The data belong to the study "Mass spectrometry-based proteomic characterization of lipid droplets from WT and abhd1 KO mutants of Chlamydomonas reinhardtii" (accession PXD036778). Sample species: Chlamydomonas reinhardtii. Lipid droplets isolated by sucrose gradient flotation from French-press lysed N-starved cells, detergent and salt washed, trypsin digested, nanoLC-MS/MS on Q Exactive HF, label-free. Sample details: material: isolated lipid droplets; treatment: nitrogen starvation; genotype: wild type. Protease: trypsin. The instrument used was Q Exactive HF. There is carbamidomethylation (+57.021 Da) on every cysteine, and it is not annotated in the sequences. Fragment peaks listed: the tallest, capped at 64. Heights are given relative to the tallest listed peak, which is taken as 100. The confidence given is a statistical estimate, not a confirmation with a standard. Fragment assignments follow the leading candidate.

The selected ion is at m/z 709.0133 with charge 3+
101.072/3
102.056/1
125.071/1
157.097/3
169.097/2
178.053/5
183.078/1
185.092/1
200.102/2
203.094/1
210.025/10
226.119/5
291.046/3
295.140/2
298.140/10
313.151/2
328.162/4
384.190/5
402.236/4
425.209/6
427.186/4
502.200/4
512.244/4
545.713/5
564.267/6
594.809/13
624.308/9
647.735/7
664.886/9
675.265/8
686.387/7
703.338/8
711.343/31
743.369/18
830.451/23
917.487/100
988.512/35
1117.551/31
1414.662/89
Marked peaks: Q immonium = 101.072, E immonium = 102.056, a2 = 157.097, internal AP = 169.097, b2 = 185.092, internal QA = 200.102, internal PQ = 226.119, b3-H2O = 295.140, internal PAE = 298.140, b3 = 313.151, internal QAQ = 328.162, b4 = 384.190, y4 = 402.236, internal PAEE = 427.186, b5 = 512.244, internal PQAQQA = 624.308, y6 = 686.387, p-NH3 3+ = 703.338, b7 = 711.343, y15 2+ = 743.369, y8 = 830.451, y9 = 917.487, y10 = 988.512, y11 = 1117.551
Candidate: SPQAQQAPAEEASGSQRPASK
How sure: high, 99%
Modified residues: none
Theoretical neutral mass: 2124.0196 Da
Precursor error: -0.7 ppm
Bond coverage: 12 of 20
Protein match: Protein kinase domain-containing protein (CHLRE_02g113600v5, A0A2K3E377)
Protein's organism: Chlamydomonas reinhardtii
Measured neutral mass: 2124.018 Da